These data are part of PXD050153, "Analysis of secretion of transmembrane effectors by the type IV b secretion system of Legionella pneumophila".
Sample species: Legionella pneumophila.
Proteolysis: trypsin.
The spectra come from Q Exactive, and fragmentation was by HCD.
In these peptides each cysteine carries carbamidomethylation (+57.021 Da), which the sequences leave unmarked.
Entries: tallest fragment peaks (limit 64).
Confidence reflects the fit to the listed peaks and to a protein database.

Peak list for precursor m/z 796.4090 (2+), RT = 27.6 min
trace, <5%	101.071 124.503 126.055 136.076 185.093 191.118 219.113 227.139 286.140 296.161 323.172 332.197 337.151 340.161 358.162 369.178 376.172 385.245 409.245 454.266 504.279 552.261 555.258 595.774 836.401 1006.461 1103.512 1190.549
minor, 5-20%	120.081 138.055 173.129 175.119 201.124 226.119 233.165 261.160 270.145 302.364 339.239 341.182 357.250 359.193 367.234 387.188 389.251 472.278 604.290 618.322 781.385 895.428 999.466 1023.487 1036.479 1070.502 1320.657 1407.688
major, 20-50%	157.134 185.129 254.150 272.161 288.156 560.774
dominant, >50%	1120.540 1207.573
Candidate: AISISPQNYNDTLR
Conf.: 99%
Mods: none | Calculated monoisotopic mass: 1590.8002 Da | Share of listed intensity explained: 77% | Bonds covered: 11 of 13 | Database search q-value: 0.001 | Observed mass: 1590.803 Da | Residues the ladder does not order: A1-I2, T12-L13
Peak annotations: {"y1": 175.119, "y3": 389.251, "y4": 504.279, "y5": 618.322, "y6": 781.385, "y7": 895.428, "y8": 1023.487, "y9": 1120.540, "y9²⁺": 560.774, "y10": 1207.573, "y10²⁺": 604.290, "y11": 1320.657, "y12": 1407.688, "b2": 185.129, "b3": 272.161, "b4": 385.245, "b5": 472.278, "y8-NH3": 1006.461, "y9-NH3": 1103.512, "y9-NH3²⁺": 552.261, "y10-NH3": 1190.549, "y10-NH3²⁺": 595.774, "b3-H2O": 254.150, "b4-H2O": 367.234, "b5-H2O": 454.266, "a2": 157.134, "a4": 357.250, "int IS-CO": 173.129, "int SP": 185.093, "int IS": 201.124, "int PQ": 226.119, "int SIS-H2O": 270.145, "int SIS": 288.156, "int PQN": 340.161, "imm Q": 101.071, "imm Y": 136.076}